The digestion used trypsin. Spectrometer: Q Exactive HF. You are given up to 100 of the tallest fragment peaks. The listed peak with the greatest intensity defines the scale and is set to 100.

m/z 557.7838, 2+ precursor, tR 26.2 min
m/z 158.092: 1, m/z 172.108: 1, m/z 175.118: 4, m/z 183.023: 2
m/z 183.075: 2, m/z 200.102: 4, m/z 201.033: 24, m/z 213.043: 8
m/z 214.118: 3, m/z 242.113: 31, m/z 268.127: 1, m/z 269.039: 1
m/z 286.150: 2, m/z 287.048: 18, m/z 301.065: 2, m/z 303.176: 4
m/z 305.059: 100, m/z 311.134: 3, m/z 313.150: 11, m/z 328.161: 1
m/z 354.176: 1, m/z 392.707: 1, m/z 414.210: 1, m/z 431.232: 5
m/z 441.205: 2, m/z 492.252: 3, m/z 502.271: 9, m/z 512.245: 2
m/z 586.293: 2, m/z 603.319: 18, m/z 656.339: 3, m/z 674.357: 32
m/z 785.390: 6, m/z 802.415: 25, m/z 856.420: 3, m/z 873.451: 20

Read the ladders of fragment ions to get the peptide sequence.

The precursor at m/z 557.7838, charge 2+, has a neutral mass of 1113.553 Da.

We read the y series from the C-terminus, starting from water plus a proton (19.018):
y1 175.118: +156.100 = R
y2 303.176: +128.058 = Q
y3 431.232: +128.056 = Q
y4 502.271: +71.039 = A
y5 603.319: +101.048 = T
y6 674.357: +71.038 = A
y7 802.415: +128.058 = Q
y8 873.451: +71.036 = A
From the final y ion to the full peptide (MH+): 241.11 = a gap, left open

b series read N-terminus first; origin at a proton (1.007):
b(n) 242.113: +241.106 = a gap, left open
b(n) 313.150: +71.037 = A
b(n) 441.205: +128.055 = Q
b(n) 512.245: +71.040 = A

The steps fix [gap 241.106]AQATAQQR, where a mass stands for residues that they leave open.

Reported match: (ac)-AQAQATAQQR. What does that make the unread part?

Gap 241.106 -> (ac)-AQ (241.106)
The peptide's calculated mass is 1113.553 Da.

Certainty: 0.99
Marked peaks: 175.12 is y1; 303.18 is y2; 431.23 is y3; 502.27 is y4; 603.32 is y5; 674.36 is y6; 802.42 is y7; 873.45 is y8; 242.11 is b2; 313.15 is b3; 441.21 is b4; 512.25 is b5; 158.09 is y1-17; 286.15 is y2-17; 414.21 is y3-17; 586.29 is y5-17; 656.34 is y6-18; 785.39 is y7-17; 392.71 is y7-18^2; 856.42 is y8-17; 492.25 is y9-18^2; 214.12 is a2; 172.11 is int. QA-28; 200.10 is int. QA; 328.16 is int. QAQ